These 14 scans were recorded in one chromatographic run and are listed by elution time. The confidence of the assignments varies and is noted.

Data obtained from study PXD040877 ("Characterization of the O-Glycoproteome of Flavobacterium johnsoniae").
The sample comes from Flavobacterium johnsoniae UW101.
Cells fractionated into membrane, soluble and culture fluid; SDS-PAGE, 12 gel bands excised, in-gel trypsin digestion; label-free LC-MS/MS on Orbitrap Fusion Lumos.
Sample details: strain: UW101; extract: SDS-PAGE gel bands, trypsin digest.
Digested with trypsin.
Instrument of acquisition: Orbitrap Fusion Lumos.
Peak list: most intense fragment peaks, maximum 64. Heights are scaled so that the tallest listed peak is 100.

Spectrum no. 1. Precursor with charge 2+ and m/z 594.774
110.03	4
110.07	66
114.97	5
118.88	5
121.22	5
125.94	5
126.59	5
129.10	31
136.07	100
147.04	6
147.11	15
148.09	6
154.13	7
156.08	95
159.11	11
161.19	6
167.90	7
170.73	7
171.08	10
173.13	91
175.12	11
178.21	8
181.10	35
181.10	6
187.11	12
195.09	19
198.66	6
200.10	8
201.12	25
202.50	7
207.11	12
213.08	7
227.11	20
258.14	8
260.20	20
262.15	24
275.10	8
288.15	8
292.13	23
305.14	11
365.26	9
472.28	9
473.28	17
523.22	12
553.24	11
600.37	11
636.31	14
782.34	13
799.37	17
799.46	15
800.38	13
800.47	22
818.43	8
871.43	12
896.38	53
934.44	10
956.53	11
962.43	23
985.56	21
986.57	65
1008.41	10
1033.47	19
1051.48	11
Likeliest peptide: HGQEAIYYAH, probability 99%
Chemical formula: C54H73N15O16; Bonds covered: 7 of 9; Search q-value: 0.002; Observed mass: 1187.533 Da; Cleavage: one end was not made by the enzyme
Fragment ions: 136.07 is immonium Y | 156.08 is y1+ | 110.07 is immonium H | 962.43 is b8+ | 227.11 is y2+ | 195.09 is b2+ | 1033.47 is b9+ | 799.37 is b7+ | 636.31 is b6+ | 782.34 is b7-NH3+ | 523.22 is b5+ | 553.24 is y4+ | 1051.48 is y9+ | 305.14 is b3-H2O+ | 934.44 is a8+

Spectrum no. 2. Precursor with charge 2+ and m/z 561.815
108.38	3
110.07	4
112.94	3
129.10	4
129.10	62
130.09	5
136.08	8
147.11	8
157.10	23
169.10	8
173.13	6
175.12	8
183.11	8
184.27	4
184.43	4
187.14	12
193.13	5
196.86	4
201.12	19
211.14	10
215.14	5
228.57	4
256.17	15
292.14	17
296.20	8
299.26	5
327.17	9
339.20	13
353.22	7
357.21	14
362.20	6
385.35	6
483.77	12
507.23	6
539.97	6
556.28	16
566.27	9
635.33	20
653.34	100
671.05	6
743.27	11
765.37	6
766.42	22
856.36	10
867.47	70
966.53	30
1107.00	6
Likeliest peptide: GVVTLPH(+57.02)GTGK, probability 75%
Observed mass: 1121.615 Da
Fragment ions: 653.34 is y6+ | 867.47 is y8+ | 129.10 is a2+ | 966.53 is y9+ | 157.10 is b2+ | 766.42 is y7+ | 635.33 is y6-H2O+ | 201.12 is int. VT | 292.14 is int. PH(+57.02) | 556.28 is y5+ | 256.17 is b3+ | 357.21 is b4+ | 339.20 is b4-H2O+ | 187.14 is int. TL-CO | 483.77 is y9++ | 211.14 is int. LP | 327.17 is y6++ | 183.11 is int. VT-H2O | 147.11 is y1+ | 507.23 is int. PH(+57.02)GTG | 362.20 is y4+ | 173.13 is int. VT-CO | 130.09 is y1-NH3+ | 215.14 is int. TL | 110.07 is immonium H

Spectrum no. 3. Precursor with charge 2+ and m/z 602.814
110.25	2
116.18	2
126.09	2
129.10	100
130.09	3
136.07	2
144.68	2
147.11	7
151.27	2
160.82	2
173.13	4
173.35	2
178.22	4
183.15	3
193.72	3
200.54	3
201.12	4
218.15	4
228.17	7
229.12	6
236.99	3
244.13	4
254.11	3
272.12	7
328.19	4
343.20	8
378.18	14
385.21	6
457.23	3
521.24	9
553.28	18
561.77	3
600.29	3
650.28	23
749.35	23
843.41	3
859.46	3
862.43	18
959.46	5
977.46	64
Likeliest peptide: VKDLVEE(+14.02)C(+57.02)AK, probability 85%
Chemical formula: C51H89N13O18S; Bonds covered: 9 of 9; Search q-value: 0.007; Observed mass: 1203.613 Da
Fragment ions: 129.10 is y1-H2O+ | 977.46 is y8+ | 650.28 is y5+ | 749.35 is y6+ | 862.43 is y7+ | 553.28 is y9++ | 378.18 is y3+ | 521.24 is y4+ | 343.20 is b3+ | 228.17 is b2+ | 147.11 is y1+ | 229.12 is int. DL | 201.12 is y2-NH3+ | 244.13 is int. KD | 218.15 is y2+ | 328.19 is int. DLV | 130.09 is y1-NH3+ | 457.23 is int. DLVE

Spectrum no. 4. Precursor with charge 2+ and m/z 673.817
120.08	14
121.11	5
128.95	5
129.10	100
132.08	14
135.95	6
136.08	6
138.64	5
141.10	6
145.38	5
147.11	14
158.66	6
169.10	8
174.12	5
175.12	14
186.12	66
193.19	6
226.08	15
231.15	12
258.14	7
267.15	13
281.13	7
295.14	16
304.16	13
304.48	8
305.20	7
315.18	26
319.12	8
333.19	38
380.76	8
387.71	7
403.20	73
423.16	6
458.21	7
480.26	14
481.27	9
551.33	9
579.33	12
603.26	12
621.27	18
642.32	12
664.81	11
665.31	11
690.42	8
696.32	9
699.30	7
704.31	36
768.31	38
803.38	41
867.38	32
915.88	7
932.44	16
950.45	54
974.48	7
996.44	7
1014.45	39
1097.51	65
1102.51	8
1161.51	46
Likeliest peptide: GKFFVM(+15.99)W(+31.99)GGNR, probability 90%
Chemical formula: C61H87N17O16S; Bonds covered: 7 of 10; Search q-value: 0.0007; Observed mass: 1345.619 Da
Fragment ions: 403.20 is y4+ | 186.12 is b2+ | 1097.51 is y9-CH4SO+ | 950.45 is y8-CH4SO+ | 1161.51 is y9+ | 803.38 is y7-CH4SO+ | 1014.45 is y8+ | 333.19 is b3+ | 768.31 is y6+ | 704.31 is y6-CH4SO+ | 867.38 is y7+ | 315.18 is b3-H2O+ | 621.27 is y5+ | 295.14 is int. FF | 120.08 is immonium F | 480.26 is b4+ | 175.12 is y1+ | 267.15 is int. FF-CO | 579.33 is b5+ | 665.31 is precursor-NH3++ | 664.81 is precursor-H2O++ | 551.33 is a5+ | 169.10 is b2-NH3+ | 305.20 is a3+

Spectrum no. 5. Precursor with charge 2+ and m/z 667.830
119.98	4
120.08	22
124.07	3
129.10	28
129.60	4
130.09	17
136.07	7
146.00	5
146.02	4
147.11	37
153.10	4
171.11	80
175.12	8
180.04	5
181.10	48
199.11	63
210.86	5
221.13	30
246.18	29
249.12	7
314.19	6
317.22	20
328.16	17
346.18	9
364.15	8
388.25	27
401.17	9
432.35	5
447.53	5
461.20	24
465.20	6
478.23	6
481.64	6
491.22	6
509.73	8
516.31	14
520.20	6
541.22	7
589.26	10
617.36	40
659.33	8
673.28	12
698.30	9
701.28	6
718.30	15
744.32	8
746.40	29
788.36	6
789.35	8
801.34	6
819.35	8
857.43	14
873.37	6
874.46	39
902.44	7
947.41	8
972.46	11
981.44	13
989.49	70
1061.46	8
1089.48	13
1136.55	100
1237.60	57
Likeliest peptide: PTFDQETQAAVK, probability 99%
Chemical formula: C58H91N15O21; Bonds covered: 11 of 11; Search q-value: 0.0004; Observed mass: 1333.645 Da; Cleavage: one end was not made by the enzyme
Fragment ions: 1136.55 is y10+ | 171.11 is a2+ | 989.49 is y9+ | 199.11 is b2+ | 1237.60 is y11+ | 181.10 is b2-H2O+ | 617.36 is y6+ | 874.46 is y8+ | 147.11 is y1+ | 221.13 is int. TF-CO | 746.40 is y7+ | 246.18 is y2+ | 129.10 is y1-H2O+ | 388.25 is y4+ | 461.20 is b4+ | 120.08 is immonium F | 317.22 is y3+ | 328.16 is b3-H2O+ | 130.09 is y1-NH3+ | 718.30 is b6+ | 857.43 is y8-NH3+ | 516.31 is y5+ | 1089.48 is b10+ | 972.46 is y9-NH3+ | 589.26 is b5+ | 346.18 is b3+ | 819.35 is b7+ | 947.41 is b8+ | 364.15 is int. TFD | 249.12 is int. TF | 701.28 is b6-NH3+ | 801.34 is b7-H2O+ | 520.20 is int. FDQE

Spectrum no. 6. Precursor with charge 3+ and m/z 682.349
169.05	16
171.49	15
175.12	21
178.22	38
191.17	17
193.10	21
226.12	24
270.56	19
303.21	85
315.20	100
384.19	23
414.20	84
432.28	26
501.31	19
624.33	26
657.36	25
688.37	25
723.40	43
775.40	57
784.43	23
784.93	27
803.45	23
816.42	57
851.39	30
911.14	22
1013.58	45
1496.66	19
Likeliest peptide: (+26.02)-SGKDPLVFM(+15.99)NEKDVQPAK, probability 35%
Observed mass: 2044.025 Da
Fragment ions: 315.20 is y3+ | 414.20 is b4+ | 816.42 is y14++ | 723.40 is b7+ | 784.93 is y14-CH4SO++ M+1 | 624.33 is b6+ | 657.36 is y6+ | 784.43 is y14-CH4SO++

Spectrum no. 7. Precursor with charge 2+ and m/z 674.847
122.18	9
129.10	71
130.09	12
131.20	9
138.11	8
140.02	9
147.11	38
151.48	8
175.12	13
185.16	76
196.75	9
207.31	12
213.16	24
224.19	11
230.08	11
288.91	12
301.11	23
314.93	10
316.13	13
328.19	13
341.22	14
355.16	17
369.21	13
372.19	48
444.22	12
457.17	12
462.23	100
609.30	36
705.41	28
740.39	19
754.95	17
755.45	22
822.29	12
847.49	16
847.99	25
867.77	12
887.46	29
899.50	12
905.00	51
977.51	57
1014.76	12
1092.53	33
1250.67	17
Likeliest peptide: KQDPSALFPW(+31.99)K, probability 90%
Chemical formula: C63H93N15O18; Bonds covered: 5 of 10; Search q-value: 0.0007; Observed mass: 1347.679 Da
Fragment ions: 462.23 is y3+ | 129.10 is y1-H2O+ | 977.51 is y8+ | 372.19 is b3+ | 147.11 is y1+ | 609.30 is y4+ | 1092.53 is y9+ | 887.46 is b8+ | 740.39 is b7+ | 355.16 is b3-NH3+ | 369.21 is int. PSAL | 444.22 is y3-H2O+ | 130.09 is y1-NH3+

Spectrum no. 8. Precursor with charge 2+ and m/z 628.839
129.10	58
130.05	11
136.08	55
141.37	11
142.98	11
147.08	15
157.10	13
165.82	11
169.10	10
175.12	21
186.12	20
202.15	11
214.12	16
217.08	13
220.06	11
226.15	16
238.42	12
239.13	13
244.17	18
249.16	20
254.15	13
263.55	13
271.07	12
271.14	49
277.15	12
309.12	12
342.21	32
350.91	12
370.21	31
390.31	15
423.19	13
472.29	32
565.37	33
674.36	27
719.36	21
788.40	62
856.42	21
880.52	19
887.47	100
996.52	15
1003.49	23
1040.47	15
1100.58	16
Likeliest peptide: GVNVVNW(+15.99)PLSR, probability 75%
Observed mass: 1255.663 Da
Fragment ions: 887.47 is y7+ | 788.40 is y6+ | 129.10 is a2+ | 271.14 is b3+ | 472.29 is y4+ | 342.21 is a4+ | 370.21 is b4+ | 674.36 is y5+ | 175.12 is y1+ | 186.12 is int. VN-CO | 1100.58 is y9+ | 214.12 is int. VN | 157.10 is b2+

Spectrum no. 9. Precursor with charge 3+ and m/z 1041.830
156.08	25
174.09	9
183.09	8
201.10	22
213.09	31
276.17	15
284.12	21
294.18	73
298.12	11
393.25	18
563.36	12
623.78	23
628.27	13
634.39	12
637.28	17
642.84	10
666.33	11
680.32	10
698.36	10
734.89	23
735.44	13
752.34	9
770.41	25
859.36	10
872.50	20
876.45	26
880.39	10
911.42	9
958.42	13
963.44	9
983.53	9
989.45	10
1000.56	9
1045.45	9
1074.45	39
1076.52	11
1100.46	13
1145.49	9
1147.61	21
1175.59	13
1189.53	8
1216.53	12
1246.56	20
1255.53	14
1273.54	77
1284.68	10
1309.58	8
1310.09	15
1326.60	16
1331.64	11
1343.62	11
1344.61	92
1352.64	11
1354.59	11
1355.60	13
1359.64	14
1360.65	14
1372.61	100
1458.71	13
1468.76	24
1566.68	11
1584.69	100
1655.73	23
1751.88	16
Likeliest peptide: (+42.01)-WSVSGDREDAAGVPDAPSHFQHTAGLVFK, probability 75%
Observed mass: 3122.468 Da
Fragment ions: 1372.61 is b13+ | 1584.69 is b15+ | 1344.61 is a13+ | 1273.54 is b12+ | 294.18 is y2+ | 1074.45 is b9+ | 213.09 is int. PD | 876.45 is y16++ | 770.41 is y14++ | 1468.76 is y13+ | 734.89 is y13++ | 1655.73 is b16+ | 201.10 is a1+ | 1147.61 is y10+ | 284.12 is int. PDA | 872.50 is y8+ | 393.25 is y3+ | 637.28 is b12++ | 1751.88 is y16+ | 1310.09 is b25++ M+1 | 276.17 is y2-H2O+ | 1255.53 is b12-H2O+ | 628.27 is b12-H2O++ | 735.44 is y7+ | 1355.60 is b13-H2O+ M+1 | 1216.53 is b11+ | 563.36 is y5+ | 634.39 is y6+ | 1354.59 is b13-H2O+ | 1566.68 is b15-H2O+ | 298.12 is b2-H2O+ | 1284.68 is y11+ | 642.84 is y11++ | 1000.56 is y9+ | 1145.49 is b10+ | 983.53 is y9-NH3+ | 1309.58 is b25++

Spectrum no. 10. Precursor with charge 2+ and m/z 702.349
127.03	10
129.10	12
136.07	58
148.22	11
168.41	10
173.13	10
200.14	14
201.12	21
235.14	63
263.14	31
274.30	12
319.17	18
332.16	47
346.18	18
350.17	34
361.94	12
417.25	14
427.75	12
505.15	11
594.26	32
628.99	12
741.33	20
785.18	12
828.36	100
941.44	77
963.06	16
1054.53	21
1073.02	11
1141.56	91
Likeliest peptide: VYSILSFGW(+31.99)SGR, probability 85%
Chemical formula: C65H94N16O19; Bonds covered: 7 of 11; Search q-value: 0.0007; Observed mass: 1402.683 Da
Fragment ions: 828.36 is y7+ | 1141.56 is y10+ | 941.44 is y8+ | 235.14 is a2+ | 136.07 is immonium Y | 332.16 is b3-H2O+ | 350.17 is b3+ | 594.26 is y5+ | 263.14 is b2+ | 1054.53 is y9+ | 201.12 is int. SI | 741.33 is y6+ | 319.17 is y3+ | 173.13 is int. SI-CO

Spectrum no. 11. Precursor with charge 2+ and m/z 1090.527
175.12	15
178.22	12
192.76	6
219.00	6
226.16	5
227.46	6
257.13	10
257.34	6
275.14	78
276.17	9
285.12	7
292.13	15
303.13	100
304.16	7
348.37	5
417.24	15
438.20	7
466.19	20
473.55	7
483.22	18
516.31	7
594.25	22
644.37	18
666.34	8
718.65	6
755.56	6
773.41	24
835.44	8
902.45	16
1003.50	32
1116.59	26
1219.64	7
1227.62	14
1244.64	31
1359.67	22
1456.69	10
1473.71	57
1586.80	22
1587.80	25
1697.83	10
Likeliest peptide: (+26.02)-EFYQINDQLTEEQVIER, probability 90%
Bonds covered: 15 of 16; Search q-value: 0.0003; Observed mass: 2179.039 Da
Fragment ions: 303.13 is b2+ | 275.14 is a2+ | 1473.71 is y12+ | 1003.50 is y8+ | 1244.64 is y10+ | 1116.59 is y9+ | 1587.80 is y13+ M+1 | 773.41 is y6+ | 594.25 is b4+ | 1586.80 is y13+ | 1359.67 is y11+ | 466.19 is b3+ | 644.37 is y5+ | 902.45 is y7+ | 175.12 is y1+ | 417.24 is y3+ | 292.13 is int. YQ | 1227.62 is y10-NH3+ | 1697.83 is y14-NH3+ | 1456.69 is y12-NH3+ | 438.20 is a3+ | 304.16 is y2+ | 285.12 is b2-H2O+ | 516.31 is y4+

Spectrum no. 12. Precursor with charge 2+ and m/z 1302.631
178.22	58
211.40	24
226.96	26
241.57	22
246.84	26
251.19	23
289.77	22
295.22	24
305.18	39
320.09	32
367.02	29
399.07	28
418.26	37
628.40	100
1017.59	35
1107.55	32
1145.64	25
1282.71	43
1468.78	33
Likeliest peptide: N(+0.98)GM(+15.99)FEVAEIQDAHQFLEPLLGTK, probability 90%
Chemical formula: C116H178N28O38S; Bonds covered: 8 of 22; Observed mass: 2603.247 Da
Fragment ions: 628.40 is y6+ | 1282.71 is y11+ | 305.18 is y3+ | 418.26 is y4+ | 1017.59 is y9+ | 1468.78 is y13+ | 320.09 is b3+ | 1145.64 is y10+

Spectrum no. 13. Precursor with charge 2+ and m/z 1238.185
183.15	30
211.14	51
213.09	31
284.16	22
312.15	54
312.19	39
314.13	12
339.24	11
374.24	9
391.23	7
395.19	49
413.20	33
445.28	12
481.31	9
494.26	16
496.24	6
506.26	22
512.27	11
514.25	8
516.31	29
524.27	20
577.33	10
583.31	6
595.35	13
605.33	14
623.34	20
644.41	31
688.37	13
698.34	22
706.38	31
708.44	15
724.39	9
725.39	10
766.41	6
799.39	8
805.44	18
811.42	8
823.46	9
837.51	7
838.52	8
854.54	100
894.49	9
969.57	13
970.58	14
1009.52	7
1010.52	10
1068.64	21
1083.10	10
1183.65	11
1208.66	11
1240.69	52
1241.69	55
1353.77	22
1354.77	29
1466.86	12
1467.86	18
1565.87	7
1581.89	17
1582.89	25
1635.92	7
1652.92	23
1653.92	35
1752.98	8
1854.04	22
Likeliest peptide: (+26.02)-LATPDVTVADLIGDVDPIKAANLK, probability 85%
Bonds covered: 17 of 23; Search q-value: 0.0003; Observed mass: 2474.355 Da
Fragment ions: 854.54 is y8+ | 1241.69 is y12+ M+1 | 312.15 is int. PDV | 1240.69 is y12+ | 211.14 is b2+ | 312.19 is b3+ | 1653.92 is y16+ M+1 | 413.20 is int. TPDV | 706.38 is b7-H2O+ | 644.41 is y6+ | 213.09 is int. PD | 183.15 is a2+ | 516.31 is y5+ | 1354.77 is y13+ M+1 | 1582.89 is y15+ M+1 | 1652.92 is y16+ | 1353.77 is y13+ | 506.26 is b5-H2O+ | 1068.64 is y10+ | 524.27 is b5+ | 623.34 is b6+ | 1467.86 is y14+ M+1 | 805.44 is b8-H2O+ | 1581.89 is y15+ | 605.33 is b6-H2O+ | 970.58 is y9+ M+1 | 595.35 is a6+ | 969.57 is y9+ | 1466.86 is y14+ | 445.28 is y4+ | 314.13 is int. TPD | 339.24 is int. PIK | 512.27 is int. PDVTV | 823.46 is b8+ | 481.31 is int. PIKAA | 374.24 is y3+ | 724.39 is b7+ | 894.49 is b9+ | 1009.52 is b10+ | 837.51 is y8-NH3+ | 391.23 is b4-H2O+ | 583.31 is int. PDVTVA

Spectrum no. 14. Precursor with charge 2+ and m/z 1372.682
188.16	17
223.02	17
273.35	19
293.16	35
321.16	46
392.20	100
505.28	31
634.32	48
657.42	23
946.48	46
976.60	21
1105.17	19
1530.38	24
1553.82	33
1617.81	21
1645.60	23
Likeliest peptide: (+26.02)-FFALEGTFTSPTVTTATPFM(+15.99)IHTGK, probability 35%
Observed mass: 2743.349 Da
Fragment ions: 392.20 is b3+ | 634.32 is b5+ | 321.16 is b2+ | 946.48 is y8+ | 293.16 is a2+ | 1553.82 is y15-CH4SO+ | 505.28 is b4+ | 1617.81 is y15+